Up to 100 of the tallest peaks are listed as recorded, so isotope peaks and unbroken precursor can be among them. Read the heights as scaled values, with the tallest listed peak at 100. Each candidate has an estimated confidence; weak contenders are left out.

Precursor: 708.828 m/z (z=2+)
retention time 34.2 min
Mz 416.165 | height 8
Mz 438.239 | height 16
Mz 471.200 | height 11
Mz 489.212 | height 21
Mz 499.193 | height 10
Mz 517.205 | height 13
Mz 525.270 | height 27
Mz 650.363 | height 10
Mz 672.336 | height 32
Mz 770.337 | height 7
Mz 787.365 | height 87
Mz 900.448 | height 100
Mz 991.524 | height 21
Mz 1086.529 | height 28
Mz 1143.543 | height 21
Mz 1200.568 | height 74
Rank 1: TDGGWIDFSYQK, very high, 99%
Mods: none
Calculated monoisotopic mass: 1415.6357 Da
Measured neutral mass: 1415.641 Da
Residues the ladder does not order: T1-D2, Y10-K12
Assignments: 438.24 is y3 | 525.27 is y4 | 672.34 is y5 | 787.37 is y6 | 900.45 is y7 | 1086.53 is y8 | 1143.54 is y9 | 1200.57 is y10 | 517.21 is b5 | 770.34 is y6-NH3 | 499.19 is b5-H2O | 489.21 is a5

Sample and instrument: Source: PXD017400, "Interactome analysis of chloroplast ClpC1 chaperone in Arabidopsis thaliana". Sample species: Arabidopsis thaliana. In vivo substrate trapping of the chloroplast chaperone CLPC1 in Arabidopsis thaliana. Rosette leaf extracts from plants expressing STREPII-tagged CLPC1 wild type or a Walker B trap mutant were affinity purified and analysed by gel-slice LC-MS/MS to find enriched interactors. Recorded for this sample: material: rosette leaf, StrepTactin affinity eluate. Digestion was done with trypsin. Spectra were acquired on Q Exactive.